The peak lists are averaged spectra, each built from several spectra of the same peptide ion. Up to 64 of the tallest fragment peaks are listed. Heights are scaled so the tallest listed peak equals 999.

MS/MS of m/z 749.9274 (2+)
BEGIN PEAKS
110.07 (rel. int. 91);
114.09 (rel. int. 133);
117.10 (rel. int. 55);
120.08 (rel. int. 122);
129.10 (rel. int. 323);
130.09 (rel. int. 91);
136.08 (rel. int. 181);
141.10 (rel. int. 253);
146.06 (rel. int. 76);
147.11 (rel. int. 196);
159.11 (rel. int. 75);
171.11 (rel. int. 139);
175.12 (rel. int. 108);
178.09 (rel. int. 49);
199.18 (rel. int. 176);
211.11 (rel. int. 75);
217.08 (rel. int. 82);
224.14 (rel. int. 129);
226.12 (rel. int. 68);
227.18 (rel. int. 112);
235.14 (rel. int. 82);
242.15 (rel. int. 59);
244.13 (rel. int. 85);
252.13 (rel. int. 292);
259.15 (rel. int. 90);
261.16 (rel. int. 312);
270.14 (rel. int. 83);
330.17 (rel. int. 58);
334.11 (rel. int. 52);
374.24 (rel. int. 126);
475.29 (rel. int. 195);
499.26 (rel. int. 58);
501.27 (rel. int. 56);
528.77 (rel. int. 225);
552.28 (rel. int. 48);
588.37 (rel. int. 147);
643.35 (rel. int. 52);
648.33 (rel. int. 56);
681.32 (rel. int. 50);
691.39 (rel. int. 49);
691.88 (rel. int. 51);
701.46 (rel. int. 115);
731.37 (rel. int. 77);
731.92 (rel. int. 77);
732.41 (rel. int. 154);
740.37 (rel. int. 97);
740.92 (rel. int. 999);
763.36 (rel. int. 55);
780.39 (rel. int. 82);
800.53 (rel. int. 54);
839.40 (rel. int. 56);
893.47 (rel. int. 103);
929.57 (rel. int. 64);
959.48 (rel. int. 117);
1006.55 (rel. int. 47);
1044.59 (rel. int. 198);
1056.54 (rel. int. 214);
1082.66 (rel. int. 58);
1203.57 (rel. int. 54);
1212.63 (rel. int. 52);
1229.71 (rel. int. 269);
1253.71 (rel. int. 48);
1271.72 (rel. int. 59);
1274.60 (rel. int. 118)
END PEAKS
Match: (ac)-VQGKDEVILTLNK [highly likely]; VQGK(ac)DEVILTLNK [less likely]
Localization is not certain.
Molecular formula: C66H115N17O22
Monoisotopic mass: 1497.8403 Da
Intensity explained: 55%
Backbone bonds with an ion: 10 of 12
Taxon: Escherichia coli
Interpreted peaks, taking the likeliest candidate:
a1	114.09
y1-H2O	129.10
y1-NH3	130.09
y1	147.11
internal IL-CO	199.18
internal IL	227.18
a2	242.15
y2-NH3	244.13
b2-H2O	252.13
y2	261.16
b2	270.14
y3	374.24
y4	475.29
b5-H2O	552.28
y5	588.37
b6-H2O	681.32
y6	701.46
precursor-H2O²⁺	740.92
b7-H2O	780.39
y7	800.53
b8-H2O	893.47
y8	929.57
b9-H2O	1006.55
y9	1044.59
y11	1229.71

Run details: The biological source of the sample is Escherichia coli. Fragmentation method: HCD.